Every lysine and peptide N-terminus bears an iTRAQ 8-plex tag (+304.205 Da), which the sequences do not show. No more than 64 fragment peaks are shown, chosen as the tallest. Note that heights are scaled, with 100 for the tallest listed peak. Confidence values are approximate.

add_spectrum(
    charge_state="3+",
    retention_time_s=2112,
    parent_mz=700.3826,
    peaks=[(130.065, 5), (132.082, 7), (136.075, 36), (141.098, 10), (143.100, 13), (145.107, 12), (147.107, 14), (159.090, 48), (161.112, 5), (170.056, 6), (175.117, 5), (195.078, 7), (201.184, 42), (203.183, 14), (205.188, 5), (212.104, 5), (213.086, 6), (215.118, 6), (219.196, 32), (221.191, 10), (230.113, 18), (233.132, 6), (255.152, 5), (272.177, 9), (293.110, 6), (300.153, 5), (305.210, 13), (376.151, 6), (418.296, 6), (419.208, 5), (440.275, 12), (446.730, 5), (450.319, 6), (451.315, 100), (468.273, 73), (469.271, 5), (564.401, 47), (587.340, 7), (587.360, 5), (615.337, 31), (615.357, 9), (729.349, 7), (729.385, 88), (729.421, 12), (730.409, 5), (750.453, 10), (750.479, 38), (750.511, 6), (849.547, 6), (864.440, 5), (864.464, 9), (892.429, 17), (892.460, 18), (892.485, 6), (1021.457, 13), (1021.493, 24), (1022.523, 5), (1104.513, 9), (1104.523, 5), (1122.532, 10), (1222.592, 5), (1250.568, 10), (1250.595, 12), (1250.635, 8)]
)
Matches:
1. YFNYETQVWIK	99%
Calculated monoisotopic mass: 2098.1349 Da
Mass error: -4.2 ppm
Share of listed intensity explained: 61%
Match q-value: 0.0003
Taxon: Thermococcus eurythermalis
Precursor neutral mass: 2098.126 Da
Interpreted peaks:
451.315: y1
564.401: y2
750.479: y3
849.547: y4
468.273: b1
615.337: b2
729.385: b3
892.460: b4
1021.493: b5
1122.532: b6
1250.595: b7
1104.523: b6-H2O
440.275: a1
587.340: a2
1222.592: a7
212.104: internal TQ-H2O
230.113: internal TQ
293.110: internal YE
136.075: Imm-Y
159.090: Imm-W
305.210: whole tag

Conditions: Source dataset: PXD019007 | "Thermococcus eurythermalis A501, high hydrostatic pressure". The sample originates from Thermococcus eurythermalis. Quantitative proteomics of the hyperthermophilic, piezophilic archaeon Thermococcus eurythermalis A501 under extreme stresses, here high hydrostatic pressure. Cells grown at 40 MPa (at 85°C and 95°C) were compared with the optimal condition (85°C, pH 7, 2.3% NaCl, 10 MPa), using quadruplicate cultures and 8-plex iTRAQ labelling. Enzyme used for proteolysis: trypsin. For these measurements the instrument was TripleTOF 5600.